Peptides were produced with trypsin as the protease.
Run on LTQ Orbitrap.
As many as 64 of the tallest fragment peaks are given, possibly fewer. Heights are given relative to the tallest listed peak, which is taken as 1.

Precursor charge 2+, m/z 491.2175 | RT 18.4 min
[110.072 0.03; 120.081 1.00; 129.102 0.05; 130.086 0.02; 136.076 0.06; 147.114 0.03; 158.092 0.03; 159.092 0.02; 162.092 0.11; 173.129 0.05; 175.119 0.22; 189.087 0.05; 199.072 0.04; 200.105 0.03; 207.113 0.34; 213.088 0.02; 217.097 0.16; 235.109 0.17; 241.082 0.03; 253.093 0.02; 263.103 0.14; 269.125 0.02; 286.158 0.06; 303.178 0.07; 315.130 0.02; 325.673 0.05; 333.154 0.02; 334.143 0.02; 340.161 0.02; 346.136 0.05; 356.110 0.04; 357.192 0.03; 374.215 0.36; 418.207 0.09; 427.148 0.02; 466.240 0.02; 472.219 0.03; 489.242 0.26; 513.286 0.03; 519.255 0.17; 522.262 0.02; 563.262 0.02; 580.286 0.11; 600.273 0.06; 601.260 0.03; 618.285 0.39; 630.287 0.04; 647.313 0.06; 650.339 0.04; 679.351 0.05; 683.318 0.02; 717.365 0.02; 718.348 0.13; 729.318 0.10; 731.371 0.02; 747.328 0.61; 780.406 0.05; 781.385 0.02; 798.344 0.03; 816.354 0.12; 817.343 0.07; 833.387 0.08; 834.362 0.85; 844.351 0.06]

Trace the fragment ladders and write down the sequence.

Precursor m/z 491.2175, charge 2+, neutral mass 980.420 Da.

y series from the C-terminal end, starting value H2O + H+ (19.018):
y1 175.119: +156.101 = R
y2 303.178: +128.059 = Q
y3 374.215: +71.037 = A
y4 489.242: +115.027 = D
y5 618.285: +129.043 = E
y6 747.328: +129.043 = E
y7 834.362: +87.034 = S
MH+ exceeds the last y ion by 147.07, corresponding to F

Sequence matched: FSEEDAQR (theoretical mass 980.420 Da).

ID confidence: 99%
Peak assignments:
120.081: imm. F
158.092: y1-NH3
175.119: y1
200.105: int(AQ)
207.113: a2
217.097: b2-H2O
235.109: b2
303.178: y2
315.130: int(DAQ)
346.136: b3-H2O
357.192: y3-NH3
374.215: y3
472.219: y4-NH3
489.242: y4
600.273: y5-H2O
601.260: y5-NH3
618.285: y5
729.318: y6-H2O
747.328: y6
816.354: y7-H2O
834.362: y7